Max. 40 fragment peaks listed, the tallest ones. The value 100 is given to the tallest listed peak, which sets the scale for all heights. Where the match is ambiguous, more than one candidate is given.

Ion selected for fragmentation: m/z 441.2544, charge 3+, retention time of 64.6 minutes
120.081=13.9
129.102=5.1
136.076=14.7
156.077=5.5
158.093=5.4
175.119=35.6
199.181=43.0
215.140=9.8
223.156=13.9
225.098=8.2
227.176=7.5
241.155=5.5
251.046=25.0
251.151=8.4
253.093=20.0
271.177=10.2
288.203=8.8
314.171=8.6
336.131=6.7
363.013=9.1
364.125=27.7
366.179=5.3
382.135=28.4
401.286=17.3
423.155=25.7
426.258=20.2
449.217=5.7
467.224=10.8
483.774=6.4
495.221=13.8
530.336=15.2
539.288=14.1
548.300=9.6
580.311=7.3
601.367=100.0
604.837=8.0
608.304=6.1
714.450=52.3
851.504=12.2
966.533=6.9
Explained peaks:
y1+: 175.119
y2+: 288.203
y3+: 401.286
y4+: 530.336
y5+: 601.367
y6+: 714.450
y7+: 851.504
y7++: 426.258
y8+: 966.533
y8++: 483.774
y9++: 548.300
y10++: 604.837
b2+: 227.176
b5+: 608.304
y1-NH3+: 158.093
y2-NH3+: 271.177
y9-H2O++: 539.288
a2+: 199.181
a5+: 580.311
HI-CO internal: 223.156
DH-CO internal: 225.098
HI internal: 251.151
DH internal: 253.093
IAE internal: 314.171
EDH-H2O internal: 364.125
DHI internal: 366.179
EDH internal: 382.135
LEDH internal: 495.221
Interpretation: LLEDHIAEILR
Estimated probability: 99%
PTMs: none
Chemical formula: C59H100N16O18
Monoisotopic mass: 1320.7402 Da
Precursor mass error: +0.9 ppm
Bond coverage: 10 of 10
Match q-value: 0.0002
From protein: Cullin family profile domain-containing protein (PTSG_09501, F2UL68)
Observed mass: 1320.741 Da

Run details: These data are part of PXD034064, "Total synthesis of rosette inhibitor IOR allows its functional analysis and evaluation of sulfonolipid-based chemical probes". Cleaved with trypsin.